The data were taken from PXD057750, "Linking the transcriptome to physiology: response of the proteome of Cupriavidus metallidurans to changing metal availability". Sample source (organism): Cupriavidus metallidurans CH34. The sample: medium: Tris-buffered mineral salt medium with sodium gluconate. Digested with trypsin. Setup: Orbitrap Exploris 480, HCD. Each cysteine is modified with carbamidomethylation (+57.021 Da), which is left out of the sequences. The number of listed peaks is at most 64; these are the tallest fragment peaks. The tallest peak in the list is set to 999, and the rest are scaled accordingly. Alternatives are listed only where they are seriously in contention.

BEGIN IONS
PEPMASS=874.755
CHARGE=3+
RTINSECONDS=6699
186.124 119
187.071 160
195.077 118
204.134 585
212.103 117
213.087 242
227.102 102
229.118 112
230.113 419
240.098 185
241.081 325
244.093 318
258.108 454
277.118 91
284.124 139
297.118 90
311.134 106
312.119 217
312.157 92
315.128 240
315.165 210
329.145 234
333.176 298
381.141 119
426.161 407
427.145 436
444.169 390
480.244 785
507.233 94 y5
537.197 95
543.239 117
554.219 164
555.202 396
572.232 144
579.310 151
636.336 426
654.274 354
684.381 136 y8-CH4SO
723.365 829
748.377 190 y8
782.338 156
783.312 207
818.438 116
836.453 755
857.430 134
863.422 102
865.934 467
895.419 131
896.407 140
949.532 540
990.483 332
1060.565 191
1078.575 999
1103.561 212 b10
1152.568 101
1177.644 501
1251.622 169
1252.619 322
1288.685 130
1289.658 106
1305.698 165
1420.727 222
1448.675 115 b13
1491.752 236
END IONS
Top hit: KVWAFLGDGETDEPESLGAIGM[Oxidation]AGR - 60%
Probably mixed in: QEADQVEILSGVFEGK, charge 2, m/z 874.94; its peaks: y2 204.134, b2 258.108, b3 329.145, y3 333.176, b4 444.169, y4 480.244, b5 572.232, y5 579.310, y6 636.336, y7 723.365, y8 836.453, y9 949.532, y10 1078.575, y11 1177.644, y12 1305.698, y13 1420.727